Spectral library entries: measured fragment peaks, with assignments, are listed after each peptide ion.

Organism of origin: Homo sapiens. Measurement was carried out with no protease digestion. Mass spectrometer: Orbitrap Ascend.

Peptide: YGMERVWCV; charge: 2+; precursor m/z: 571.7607
119.0493 ; intensité 8
120.0808 ; intensité 49
129.1023 ; intensité 15
130.0654 ; intensité 7
133.0861 ; intensité 7
135.0349 ; intensité 9
136.0758 ; intensité 89 = immonium Y
159.0919 ; intensité 13 = immonium W
166.0864 ; intensité 28
170.0607 ; intensité 5
173.1290 ; intensité 7
185.1649 ; intensité 9
189.0876 ; intensité 5
213.1602 ; intensité 7
217.0823 ; intensité 16
217.1367 ; intensité 10
221.0951 ; intensité 11 = b2+
249.1238 ; intensité 7
249.1601 ; intensité 23
251.1021 ; intensité 6
267.1344 ; intensité 14
281.1508 ; intensité 6
364.1519 ; intensité 9
437.2365 ; intensité 8
448.2196 ; intensité 6
468.2440 ; intensité 9
486.2565 ; intensité 8
515.3155 ; intensité 50
563.2758 ; intensité 9
585.3365 ; intensité 11
599.3410 ; intensité 13
633.3669 ; intensité 7
637.2756 ; intensité 9 = b5+
669.3454 ; intensité 6
734.4119 ; intensité 7
736.3432 ; intensité 7 = b6+
752.3892 ; intensité 7
762.4044 ; intensité 11
780.3801 ; intensité 7
789.5073 ; intensité 7
791.3872 ; intensité 11 = y6+
792.3792 ; intensité 7
798.3771 ; intensité 11
799.3903 ; intensité 6
827.4996 ; intensité 27
849.7427 ; intensité 7
861.4877 ; intensité 100
865.4802 ; intensité 30
877.4261 ; intensité 18
878.3965 ; intensité 7
894.4289 ; intensité 11 = a7+
896.3748 ; intensité 6
899.4879 ; intensité 7
905.4537 ; intensité 9
922.4279 ; intensité 44 = b7+
929.4277 ; intensité 30
949.4782 ; intensité 13
979.4479 ; intensité 64 = y8+
979.5585 ; intensité 7
993.5103 ; intensité 10
1010.4869 ; intensité 6
1024.5496 ; intensité 39
1025.4308 ; intensité 9 = b8+
1141.5518 ; intensité 63
Reliability: near certain

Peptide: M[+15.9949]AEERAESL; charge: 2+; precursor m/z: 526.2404
110.0713 ; intensité 4
112.0505 ; intensité 13
118.1228 ; intensité 11
127.0507 ; intensité 3
127.0872 ; intensité 3
129.1023 ; intensité 3
132.1020 ; intensité 7 = y1+
136.0621 ; intensité 8
150.0584 ; intensité 6
152.0565 ; intensité 21
166.0543 ; intensité 4
184.0739 ; intensité 13
191.0847 ; intensité 20 = a2+
198.8194 ; intensité 2
199.0956 ; intensité 3
199.1077 ; intensité 3
201.1237 ; intensité 4 = y2-H2O+
217.3010 ; intensité 3
219.0798 ; intensité 11 = b2+
219.1340 ; intensité 21 = y2+
232.6174 ; intensité 3
235.1196 ; intensité 7
263.1068 ; intensité 6
329.2360 ; intensité 4
348.1228 ; intensité 5 = b3+
367.1380 ; intensité 5
367.2443 ; intensité 3
370.9546 ; intensité 4
395.6620 ; intensité 6
417.1785 ; intensité 6 = b7++
428.6949 ; intensité 8
437.6984 ; intensité 6
458.2173 ; intensité 5
461.1920 ; intensité 3
485.2371 ; intensité 7
508.2579 ; intensité 5
517.2360 ; intensité 12 = prec-H2O++
517.7268 ; intensité 8 = prec-NH3++
575.3104 ; intensité 6 = y5+
686.3447 ; intensité 5 = y6-H2O+
704.3569 ; intensité 16 = y6+
724.2986 ; intensité 5
769.3492 ; intensité 7 = b7-CH4SO+
772.3021 ; intensité 6
790.3098 ; intensité 10
833.4173 ; intensité 27
834.4047 ; intensité 10
904.4407 ; intensité 25 = y8+
914.4196 ; intensité 31
920.3839 ; intensité 11 = b8+
924.4037 ; intensité 5
987.4730 ; intensité 100
Reliability: near certain

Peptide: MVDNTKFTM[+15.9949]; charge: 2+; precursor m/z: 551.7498
110.0715 ; intensité 6
112.0506 ; intensité 6
129.1024 ; intensité 9
132.1022 ; intensité 7
136.0758 ; intensité 27
145.0975 ; intensité 10
149.0451 ; intensité 8
152.0568 ; intensité 6
157.1340 ; intensité 10
158.1001 ; intensité 9
166.0538 ; intensité 10 = y1+
173.1281 ; intensité 6
181.0974 ; intensité 6
184.0732 ; intensité 7
197.1289 ; intensité 8
203.1214 ; intensité 48 = a2+
221.0845 ; intensité 78
222.0851 ; intensité 27
223.0818 ; intensité 9
225.0435 ; intensité 14
231.1163 ; intensité 7 = b2+
240.0976 ; intensité 13
242.1503 ; intensité 18
243.1340 ; intensité 26
260.1612 ; intensité 8
281.0510 ; intensité 8
292.1295 ; intensité 20
296.1036 ; intensité 18
297.1013 ; intensité 7
369.1234 ; intensité 6
370.1234 ; intensité 26
371.1203 ; intensité 9
371.1924 ; intensité 6
372.2603 ; intensité 11
399.1944 ; intensité 6
413.1892 ; intensité 8
421.1720 ; intensité 15
426.3065 ; intensité 6
437.2508 ; intensité 6
452.1972 ; intensité 6
453.1983 ; intensité 7
477.7216 ; intensité 7 = y8-NH3++
542.2668 ; intensité 7 = y4+
589.1982 ; intensité 23
599.3158 ; intensité 23
606.2890 ; intensité 10
643.3180 ; intensité 10 = y5+
694.3182 ; intensité 6
696.3338 ; intensité 12
712.3447 ; intensité 6
713.3614 ; intensité 44
715.3575 ; intensité 6
757.3547 ; intensité 10 = y6+
758.3480 ; intensité 6
808.3819 ; intensité 8 = y7-CH4SO+
814.4062 ; intensité 20
842.4012 ; intensité 100
854.3762 ; intensité 6 = y7-H2O+
855.3633 ; intensité 6 = y7-NH3+
867.4204 ; intensité 10
872.3835 ; intensité 66 = y7+
964.4792 ; intensité 6
970.4616 ; intensité 24
971.4519 ; intensité 26 = y8+
Reliability: near certain

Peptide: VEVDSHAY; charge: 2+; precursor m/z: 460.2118
110.0715 ; intensité 7 = immonium H
111.0443 ; intensité 8
120.0807 ; intensité 7
129.1026 ; intensité 7
132.1019 ; intensité 6
133.0860 ; intensité 22
136.0758 ; intensité 10 = immonium Y
143.0340 ; intensité 9
149.0452 ; intensité 14
177.1126 ; intensité 13
183.1132 ; intensité 12
195.1234 ; intensité 14
201.1236 ; intensité 78 = a2+
211.1085 ; intensité 6 = b2-H2O+
217.9879 ; intensité 14
221.0849 ; intensité 14
225.0438 ; intensité 15
225.0986 ; intensité 13
229.1183 ; intensité 34 = b2+
235.2375 ; intensité 14
239.1501 ; intensité 9
281.0515 ; intensité 11
283.1752 ; intensité 100
287.1494 ; intensité 7
296.1049 ; intensité 14
319.1649 ; intensité 7
339.0388 ; intensité 7
340.1264 ; intensité 8 = int(DSH)
343.1211 ; intensité 10
354.0391 ; intensité 8
355.4473 ; intensité 6
361.1319 ; intensité 14
370.1219 ; intensité 11
371.0252 ; intensité 7
371.1492 ; intensité 8
371.2032 ; intensité 7
380.1129 ; intensité 19
389.1578 ; intensité 8
390.1797 ; intensité 8 = y3+
403.2027 ; intensité 8
407.1375 ; intensité 7
407.1720 ; intensité 11
411.1628 ; intensité 12 = int(DSHA)
411.1983 ; intensité 9
417.1437 ; intensité 14
421.1828 ; intensité 8
424.1414 ; intensité 10
425.2013 ; intensité 21 = b4-H2O+
439.1948 ; intensité 10 = int(VDSH)
442.1536 ; intensité 10
442.2193 ; intensité 8
443.1615 ; intensité 18
443.2142 ; intensité 22 = b4+
445.7095 ; intensité 23
477.2095 ; intensité 30 = y4+
492.2195 ; intensité 8
510.2327 ; intensité 25
550.2279 ; intensité 11
563.0987 ; intensité 16
592.2361 ; intensité 22 = y5+
639.2766 ; intensité 9
691.3058 ; intensité 95 = y6+
805.3956 ; intensité 9
820.3481 ; intensité 39 = y7+
Reliability: near certain

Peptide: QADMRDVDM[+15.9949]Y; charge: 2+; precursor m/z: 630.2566
118.1226 ; intensité 3
136.0757 ; intensité 15 = immonium Y
143.1179 ; intensité 4
165.0546 ; intensité 4
171.1129 ; intensité 13
177.0873 ; intensité 5
182.0816 ; intensité 7 = y1+
185.1648 ; intensité 3
187.1445 ; intensité 4
197.1284 ; intensité 9
200.1394 ; intensité 3
215.1390 ; intensité 7
228.1342 ; intensité 9
242.1500 ; intensité 33
263.0698 ; intensité 5
265.1187 ; intensité 5 = y2-CH4SO+
272.1610 ; intensité 4
284.1972 ; intensité 4
290.1710 ; intensité 11
296.1968 ; intensité 4
310.2113 ; intensité 3
313.2237 ; intensité 60
325.1874 ; intensité 4
329.1171 ; intensité 5 = y2+
341.2185 ; intensité 100
343.1977 ; intensité 3
355.2342 ; intensité 17
389.2391 ; intensité 4
397.2465 ; intensité 3
409.2809 ; intensité 13
424.2558 ; intensité 21
426.3078 ; intensité 41
442.2661 ; intensité 20
454.3029 ; intensité 56
456.2808 ; intensité 4
510.3292 ; intensité 4
527.3564 ; intensité 6
531.2648 ; intensité 3
537.3387 ; intensité 22
539.7196 ; intensité 6 = b9++
555.3495 ; intensité 20
589.7450 ; intensité 16
612.2465 ; intensité 5
612.3734 ; intensité 6
654.2917 ; intensité 3
700.2694 ; intensité 4 = b6-NH3+
799.3405 ; intensité 9 = b7-NH3+
814.3418 ; intensité 3 = y6+
816.3651 ; intensité 3 = b7+
881.3857 ; intensité 4 = y7-CH4SO+
913.3851 ; intensité 21 = b8-H2O+
914.3690 ; intensité 29 = b8-NH3+
931.3981 ; intensité 8 = b8+
945.3852 ; intensité 5 = y7+
996.4126 ; intensité 5 = y8-CH4SO+
1060.4106 ; intensité 29 = y8+
1061.4009 ; intensité 13 = b9-NH3+
1067.4365 ; intensité 3
1079.4755 ; intensité 4
1131.4474 ; intensité 5 = y9+
1160.4717 ; intensité 16
1177.4791 ; intensité 45
1195.4989 ; intensité 10
1241.4922 ; intensité 55
Reliability: near certain